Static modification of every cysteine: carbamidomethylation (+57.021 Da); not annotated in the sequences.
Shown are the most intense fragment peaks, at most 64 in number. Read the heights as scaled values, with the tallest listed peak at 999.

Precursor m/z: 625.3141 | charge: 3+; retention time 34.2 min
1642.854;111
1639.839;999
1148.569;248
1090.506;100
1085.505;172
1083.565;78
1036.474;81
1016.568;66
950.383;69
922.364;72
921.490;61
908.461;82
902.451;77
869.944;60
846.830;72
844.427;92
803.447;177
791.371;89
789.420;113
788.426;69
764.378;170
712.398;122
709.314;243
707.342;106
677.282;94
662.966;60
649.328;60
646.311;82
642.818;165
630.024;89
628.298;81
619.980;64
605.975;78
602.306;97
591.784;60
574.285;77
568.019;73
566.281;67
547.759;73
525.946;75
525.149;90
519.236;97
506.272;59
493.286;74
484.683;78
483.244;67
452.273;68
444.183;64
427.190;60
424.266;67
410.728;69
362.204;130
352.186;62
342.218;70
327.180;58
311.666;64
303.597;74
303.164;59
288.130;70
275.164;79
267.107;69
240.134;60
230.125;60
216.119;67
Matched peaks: y3 = 362.204, y6 = 709.314, y10++ = 574.285, y11++ = 642.818, y12++ = 707.342, y14 = 1639.839, y10-CH4SO = 1083.565, b14-H2O++ = 791.371
Sequences that fit:
#1 AYLLEHPEVLM(ox)EASQK (fairly confident)
Elemental formula: C83H132N20O27S
Bond coverage: 6 of 15
Source protein: Outer membrane protein (CCNA_01956, A0A0H3C8M2)
Observed mass: 1872.920 Da

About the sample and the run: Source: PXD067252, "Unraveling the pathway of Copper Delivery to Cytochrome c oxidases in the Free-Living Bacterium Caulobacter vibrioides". The sample under study is from Caulobacter vibrioides NA1000. Digestion protease: trypsin. The peptides were measured on timsTOF Pro.